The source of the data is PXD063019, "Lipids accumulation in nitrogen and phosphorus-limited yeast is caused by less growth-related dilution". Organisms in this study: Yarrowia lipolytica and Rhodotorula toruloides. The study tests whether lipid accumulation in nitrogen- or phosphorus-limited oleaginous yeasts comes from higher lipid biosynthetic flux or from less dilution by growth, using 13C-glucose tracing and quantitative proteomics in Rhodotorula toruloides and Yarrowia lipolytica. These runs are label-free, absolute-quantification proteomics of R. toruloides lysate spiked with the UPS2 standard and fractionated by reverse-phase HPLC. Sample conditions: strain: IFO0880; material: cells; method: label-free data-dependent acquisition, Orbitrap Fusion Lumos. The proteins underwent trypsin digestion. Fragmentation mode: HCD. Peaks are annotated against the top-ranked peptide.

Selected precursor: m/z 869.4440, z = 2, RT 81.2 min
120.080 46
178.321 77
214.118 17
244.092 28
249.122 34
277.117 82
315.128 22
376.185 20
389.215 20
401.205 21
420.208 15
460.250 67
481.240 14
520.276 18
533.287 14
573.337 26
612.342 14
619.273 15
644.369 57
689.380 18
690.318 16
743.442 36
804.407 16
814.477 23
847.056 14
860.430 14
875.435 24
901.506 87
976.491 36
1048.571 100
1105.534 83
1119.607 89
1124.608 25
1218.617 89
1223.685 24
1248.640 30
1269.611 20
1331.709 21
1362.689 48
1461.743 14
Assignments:
mz,ion
389.215,y3 +NQK
460.250,y4 +A
573.337,y5 +I
644.369,y6 +A
743.442,y7 +V
814.477,y8 +A
901.506,y9 +S
1048.571,y10 +F
1119.607,y11 +A
1248.640,y12 +E
1362.689,y13 +N
1461.743,y14 +V
277.117,b2 +FE
376.185,b3 +V
619.273,b5 +NE
690.318,b6 +A
249.122,a2
860.430,parent-H2O^2
214.118,int. VN
244.092,int. NE
315.128,int. NEA
120.080,immonium F
Top candidate: FEVNEAFSAVAIANQK (very strong)
Mods: none; Molecular formula: C78H120N20O25; Precursor mass error: +0.1 ppm; Matched intensity: 62%; Cleavages seen: 12 of 15; Order taken from the database: F1-E2, N14-K16